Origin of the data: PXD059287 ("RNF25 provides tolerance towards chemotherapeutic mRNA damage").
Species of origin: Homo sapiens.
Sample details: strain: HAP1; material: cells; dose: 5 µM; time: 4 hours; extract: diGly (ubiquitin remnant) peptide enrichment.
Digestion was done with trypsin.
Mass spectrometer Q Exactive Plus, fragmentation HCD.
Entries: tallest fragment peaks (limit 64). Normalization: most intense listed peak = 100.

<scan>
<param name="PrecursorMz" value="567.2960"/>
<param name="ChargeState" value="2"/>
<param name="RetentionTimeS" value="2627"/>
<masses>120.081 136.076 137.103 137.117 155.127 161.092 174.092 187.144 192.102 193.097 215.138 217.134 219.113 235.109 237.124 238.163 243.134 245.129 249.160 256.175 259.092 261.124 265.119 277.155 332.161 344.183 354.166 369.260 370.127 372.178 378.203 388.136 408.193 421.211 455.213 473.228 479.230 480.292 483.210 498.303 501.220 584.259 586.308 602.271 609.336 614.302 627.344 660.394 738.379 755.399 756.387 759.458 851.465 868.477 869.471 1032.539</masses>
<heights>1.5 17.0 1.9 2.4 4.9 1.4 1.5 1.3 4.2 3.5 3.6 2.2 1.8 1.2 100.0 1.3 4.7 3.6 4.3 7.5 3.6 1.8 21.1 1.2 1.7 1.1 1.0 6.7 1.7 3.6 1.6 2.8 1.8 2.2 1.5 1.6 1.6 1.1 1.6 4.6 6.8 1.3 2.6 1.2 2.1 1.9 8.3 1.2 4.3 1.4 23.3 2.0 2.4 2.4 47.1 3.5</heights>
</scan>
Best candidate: TYLEEELTK(+8.01) (99%)
Matched intensity: 86%; Observed mass: 1132.577 Da; Order not fixed by the main ion series: none
Peak assignments: 136.076 immonium Y; 137.117 y1-H2O; 155.127 y1; 187.144 LT-CO internal; 215.138 LT internal; 237.124 a2; 238.163 y2-H2O; 243.134 LE internal; 249.160 YL-CO internal; 256.175 y2; 259.092 EE internal; 265.119 b2; 277.155 YL internal; 344.183 ELT internal; 354.166 LEE-H2O internal; 369.260 y3; 370.127 EEE-H2O internal; 372.178 LEE internal; 378.203 b3; 388.136 EEE internal; 473.228 EELT internal; 480.292 y4-H2O; 498.303 y4; 501.220 LEEE internal; 609.336 y5-H2O; 627.344 y5; 738.379 y6-H2O; 756.387 y6; 851.465 y7-H2O; 869.471 y7; 1032.539 y8